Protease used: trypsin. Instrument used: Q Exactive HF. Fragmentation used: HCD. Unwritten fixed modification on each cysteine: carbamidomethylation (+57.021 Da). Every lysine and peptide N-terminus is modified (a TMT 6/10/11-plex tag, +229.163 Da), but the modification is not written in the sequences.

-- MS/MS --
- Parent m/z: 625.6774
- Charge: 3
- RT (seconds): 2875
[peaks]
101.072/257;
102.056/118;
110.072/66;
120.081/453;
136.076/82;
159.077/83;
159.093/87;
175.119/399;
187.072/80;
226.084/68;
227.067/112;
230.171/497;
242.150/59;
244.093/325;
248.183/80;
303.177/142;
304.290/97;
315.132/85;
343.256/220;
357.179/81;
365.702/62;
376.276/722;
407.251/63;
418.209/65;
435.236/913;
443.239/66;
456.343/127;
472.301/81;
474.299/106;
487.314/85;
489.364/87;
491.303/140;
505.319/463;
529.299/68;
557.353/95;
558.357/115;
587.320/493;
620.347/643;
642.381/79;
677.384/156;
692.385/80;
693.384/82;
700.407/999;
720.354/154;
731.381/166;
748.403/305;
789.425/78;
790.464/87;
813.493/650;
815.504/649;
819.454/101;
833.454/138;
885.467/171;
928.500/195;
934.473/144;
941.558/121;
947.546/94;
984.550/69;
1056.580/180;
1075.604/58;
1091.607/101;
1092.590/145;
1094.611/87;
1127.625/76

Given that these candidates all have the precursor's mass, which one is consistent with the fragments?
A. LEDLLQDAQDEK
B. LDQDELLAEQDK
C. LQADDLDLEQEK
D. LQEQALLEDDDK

Option A. Ion matches (b and y): 14 for A, 7 for B, 3 for C and 3 for D.

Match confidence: 99%
Peaks accounted for: imm. Q = 101.072; imm. E = 102.056; int DA-CO = 159.077; int DA = 187.072; whole tag = 230.171; int LQ = 242.150; int QD = 244.093; int QDA = 315.132; b1 = 343.256; int LQD = 357.179; y4-H2O²⁺ = 365.702; y1 = 376.276; b2 = 472.301; y2-H2O = 487.314; y2 = 505.319; b3 = 587.320; y3 = 620.347; b4 = 700.407; y4-NH3 = 731.381; y4 = 748.403; b5 = 813.493; y5 = 819.454; y6 = 934.473; b6 = 941.558; b7 = 1056.580; b8 = 1127.625